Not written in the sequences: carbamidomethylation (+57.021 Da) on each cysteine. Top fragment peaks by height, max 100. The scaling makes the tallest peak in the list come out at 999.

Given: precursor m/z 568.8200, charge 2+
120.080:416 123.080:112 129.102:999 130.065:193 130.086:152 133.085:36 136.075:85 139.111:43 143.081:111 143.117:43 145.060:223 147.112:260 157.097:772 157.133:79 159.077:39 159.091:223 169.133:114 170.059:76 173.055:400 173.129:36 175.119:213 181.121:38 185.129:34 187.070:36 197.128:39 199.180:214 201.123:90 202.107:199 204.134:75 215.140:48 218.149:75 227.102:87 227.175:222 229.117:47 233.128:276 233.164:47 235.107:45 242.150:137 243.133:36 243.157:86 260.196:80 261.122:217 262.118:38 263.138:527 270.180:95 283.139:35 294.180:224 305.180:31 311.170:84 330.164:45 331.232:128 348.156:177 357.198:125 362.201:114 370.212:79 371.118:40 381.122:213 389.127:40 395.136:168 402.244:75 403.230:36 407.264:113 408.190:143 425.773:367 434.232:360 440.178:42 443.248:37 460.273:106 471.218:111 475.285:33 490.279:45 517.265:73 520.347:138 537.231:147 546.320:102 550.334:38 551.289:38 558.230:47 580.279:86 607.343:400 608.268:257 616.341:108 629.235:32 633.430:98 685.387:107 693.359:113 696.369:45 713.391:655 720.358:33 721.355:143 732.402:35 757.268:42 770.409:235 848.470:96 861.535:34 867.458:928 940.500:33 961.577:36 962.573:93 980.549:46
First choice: (carb)-IIPYFEALK, probability 99%
Modified residues: carbamylation on the N-terminus | Chemical formula: C56H85N11O14 | Calculated mass: 1135.6277 Da | Bonds covered: 8 of 8 | Source protein: Rho GTPase-activating protein 35 (ARHGAP35, Q9NRY4) | Residues: 256-264 | Observed mass: 1135.625 Da
Ions assigned: immonium F (120.080); a1 (129.102); y1-NH3 (130.086); immonium Y (136.075); y1 (147.112); b1 (157.097); y2 (260.196); b2 (270.180); y3 (331.232); FEA internal (348.156); PYF internal (408.190); y7²⁺ (434.232); YFE internal (440.178); y4-NH3 (443.248); y4 (460.273); PYFE internal (537.231); y5 (607.343); PYFEA internal (608.268); PYFEAL internal (721.355); y6 (770.409); y7 (867.458); y8 (980.549)

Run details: The sample comes from Homo sapiens. Conditions of this sample: run type: fraction series; strain: HEK293; material: cells; dose: 1 mg peptide; fraction: 01. Enzyme: trypsin. Note that fragmentation was by HCD.